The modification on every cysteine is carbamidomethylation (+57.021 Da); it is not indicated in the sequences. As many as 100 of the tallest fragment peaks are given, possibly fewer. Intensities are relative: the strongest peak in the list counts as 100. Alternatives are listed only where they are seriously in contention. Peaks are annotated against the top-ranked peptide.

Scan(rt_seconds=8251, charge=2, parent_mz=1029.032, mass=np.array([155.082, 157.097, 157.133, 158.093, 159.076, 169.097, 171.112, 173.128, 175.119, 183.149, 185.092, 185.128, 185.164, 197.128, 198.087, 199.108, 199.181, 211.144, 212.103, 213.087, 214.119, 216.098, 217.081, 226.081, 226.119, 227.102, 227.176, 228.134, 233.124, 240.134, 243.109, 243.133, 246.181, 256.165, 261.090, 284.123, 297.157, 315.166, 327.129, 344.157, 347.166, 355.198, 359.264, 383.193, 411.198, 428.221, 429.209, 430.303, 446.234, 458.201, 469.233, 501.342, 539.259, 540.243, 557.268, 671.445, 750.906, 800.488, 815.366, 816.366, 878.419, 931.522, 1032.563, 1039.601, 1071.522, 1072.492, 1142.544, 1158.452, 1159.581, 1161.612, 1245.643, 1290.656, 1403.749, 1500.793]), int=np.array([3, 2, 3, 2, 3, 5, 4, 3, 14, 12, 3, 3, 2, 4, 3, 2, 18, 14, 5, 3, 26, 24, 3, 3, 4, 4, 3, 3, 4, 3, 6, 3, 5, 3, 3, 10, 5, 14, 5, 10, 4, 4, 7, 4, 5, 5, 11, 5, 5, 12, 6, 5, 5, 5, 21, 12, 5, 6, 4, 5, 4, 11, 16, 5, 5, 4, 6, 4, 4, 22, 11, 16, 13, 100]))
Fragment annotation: 157.133 is LA-CO internal; 171.112 is GL internal; 183.149 is PI-CO internal; 185.128 is LA internal; 198.087 is NT-H2O internal; 211.144 is PI internal; 214.119 is b2; 216.098 is NT internal; 226.119 is QP internal; 243.109 is NQ internal; 243.133 is IE internal; 246.181 is y2; 256.165 is LAA internal; 261.090 is ME internal; 297.157 is b3-H2O; 315.166 is b3; 344.157 is TNQ internal; 359.264 is y3; 411.198 is b4-H2O; 429.209 is b4; 430.303 is y4; 458.201 is NTNQ internal; 469.233 is PIEE internal; 501.342 is y5; 539.259 is b5-H2O; 540.243 is b5-NH3; 557.268 is b5; 671.445 is y7; 750.906 is y14^2; 800.488 is y8; 931.522 is y9; 1032.563 is y10; 1161.612 is y11; 1290.656 is y12; 1403.749 is y13; 1500.793 is y14
Peptide candidates:
- VNTNQPIEETMEGLAALVK - confident, 99%
Modifications: none; Molecular formula: C88H149N23O31S; Calculated monoisotopic mass: 2056.0511 Da; Explained intensity: 70%; Bonds covered: 15 of 18; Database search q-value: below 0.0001; From protein: Oxidoreductase, aldo/keto reductase family (SPOA0345, Q5LKN6); Measured neutral mass: 2056.049 Da; Residues whose order the peaks leave open: V1-N2, G13-L14, V18-K19

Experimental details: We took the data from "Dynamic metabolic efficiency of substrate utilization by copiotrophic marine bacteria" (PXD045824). Organisms in this study: Alteromonas macleodii and Ruegeria pomeroyi DSS-3. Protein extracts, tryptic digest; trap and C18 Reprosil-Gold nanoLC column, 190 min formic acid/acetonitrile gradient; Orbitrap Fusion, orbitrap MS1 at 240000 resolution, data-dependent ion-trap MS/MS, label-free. Sample conditions: strain: DSS-3; material: cells; medium: acetate. Protease for the digest: trypsin. Instrument | Orbitrap Fusion.